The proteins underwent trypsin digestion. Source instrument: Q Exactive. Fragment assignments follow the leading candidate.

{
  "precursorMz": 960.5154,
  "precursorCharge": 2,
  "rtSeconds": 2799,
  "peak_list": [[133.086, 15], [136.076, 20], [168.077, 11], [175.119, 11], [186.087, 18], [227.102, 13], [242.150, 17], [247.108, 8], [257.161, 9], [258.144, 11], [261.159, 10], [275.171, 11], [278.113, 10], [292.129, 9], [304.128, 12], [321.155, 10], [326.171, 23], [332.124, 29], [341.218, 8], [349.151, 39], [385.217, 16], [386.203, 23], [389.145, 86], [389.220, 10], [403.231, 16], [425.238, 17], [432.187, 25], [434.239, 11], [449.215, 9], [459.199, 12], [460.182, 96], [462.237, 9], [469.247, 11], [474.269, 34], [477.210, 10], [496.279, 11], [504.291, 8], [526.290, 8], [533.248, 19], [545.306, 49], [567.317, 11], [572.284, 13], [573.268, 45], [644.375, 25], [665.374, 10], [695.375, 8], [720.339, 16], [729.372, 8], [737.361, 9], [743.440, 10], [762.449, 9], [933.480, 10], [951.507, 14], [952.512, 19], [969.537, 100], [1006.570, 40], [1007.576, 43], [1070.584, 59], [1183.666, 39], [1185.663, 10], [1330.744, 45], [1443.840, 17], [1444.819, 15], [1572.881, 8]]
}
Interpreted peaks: 275.171 y2 +QK, 403.231 y3 +Q, 474.269 y4 +A, 545.306 y5 +A, 644.375 y6 +V, 743.440 y7 +V, 969.537 y9 +PE, 1070.584 y10 +T, 1183.666 y11 +L, 1330.744 y12 +F, 186.087 b2 +QG, 349.151 b3 +Y, 477.210 b5 +GA, 737.361 b7 +LF, 257.161 y2-H2O, 258.144 y2-NH3, 385.217 y3-H2O, 386.203 y3-NH3, 952.512 y9-NH3, 168.077 b2-H2O, 332.124 b3-NH3, 389.145 b4-NH3, 459.199 b5-H2O, 460.182 b5-NH3, 572.284 b6-H2O, 573.268 b6-NH3, 720.339 b7-NH3, 933.480 b9-H2O, 321.155 a3, 449.215 a5, 227.102 internal-PE, 242.150 internal-GAL, 261.159 internal-LF, 278.113 internal-GYG, 292.129 internal-YGA, 326.171 internal-PEV, 341.218 internal-VVAA, 389.220 internal-GALF, 425.238 internal-PEVV, 496.279 internal-PEVVA, 567.317 internal-PEVVAA, 136.076 imm. Y
Candidate: QGYGALFLTPEVVAAQQK
Chance of being right: 0.99
Mods: none; Formula: C88H138N22O26; Precursor error: +0.5 ppm; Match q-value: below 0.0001; Stretches of unproven order: Q1-G2, G4-A5, P10-E11, Q17-K18